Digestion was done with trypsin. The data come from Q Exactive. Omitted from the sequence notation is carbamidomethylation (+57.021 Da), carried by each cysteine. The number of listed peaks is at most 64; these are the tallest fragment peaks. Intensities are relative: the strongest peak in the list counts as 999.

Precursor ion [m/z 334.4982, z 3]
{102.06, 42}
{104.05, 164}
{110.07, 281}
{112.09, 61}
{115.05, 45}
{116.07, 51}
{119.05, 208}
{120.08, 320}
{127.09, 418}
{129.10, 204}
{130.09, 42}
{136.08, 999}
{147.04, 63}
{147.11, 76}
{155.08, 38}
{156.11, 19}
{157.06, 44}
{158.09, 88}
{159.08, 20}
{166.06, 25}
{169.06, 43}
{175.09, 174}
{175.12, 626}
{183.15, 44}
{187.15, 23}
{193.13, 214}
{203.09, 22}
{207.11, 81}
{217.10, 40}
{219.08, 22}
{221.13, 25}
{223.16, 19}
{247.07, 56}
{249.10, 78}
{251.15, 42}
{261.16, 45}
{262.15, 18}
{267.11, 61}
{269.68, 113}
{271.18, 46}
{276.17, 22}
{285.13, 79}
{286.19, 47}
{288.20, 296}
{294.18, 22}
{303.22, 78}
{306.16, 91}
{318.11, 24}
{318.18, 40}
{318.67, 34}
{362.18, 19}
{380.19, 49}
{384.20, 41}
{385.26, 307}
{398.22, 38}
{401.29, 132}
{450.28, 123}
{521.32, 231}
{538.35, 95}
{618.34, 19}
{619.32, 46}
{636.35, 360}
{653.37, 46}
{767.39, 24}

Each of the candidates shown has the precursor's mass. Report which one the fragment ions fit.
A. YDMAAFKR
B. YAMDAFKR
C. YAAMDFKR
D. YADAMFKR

B, peptide YAMDAFKR. b and y ions with a match: 5 for A, 9 for B, 5 for C and 5 for D.

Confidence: 0.90
Explained peaks: imm Y (136.08), y1 (175.12), y5 (636.35), imm F (120.08), y4 (521.32), AM-CO internal (175.09), imm M (104.05), y3 (450.28), y1-NH3 (158.09), a2 (207.11), y2 (303.22), imm R-NH3 (112.09), MD internal (247.07), y2-NH3 (286.19), y5-NH3 (619.32), y4^2 (261.16), y6^2 (384.20), b2-H2O (217.10), y5^2 (318.67), y6 (767.39), AMD internal (318.11), MD-CO internal (219.08), FK internal (276.17), AM internal (203.09), y5-H2O (618.34)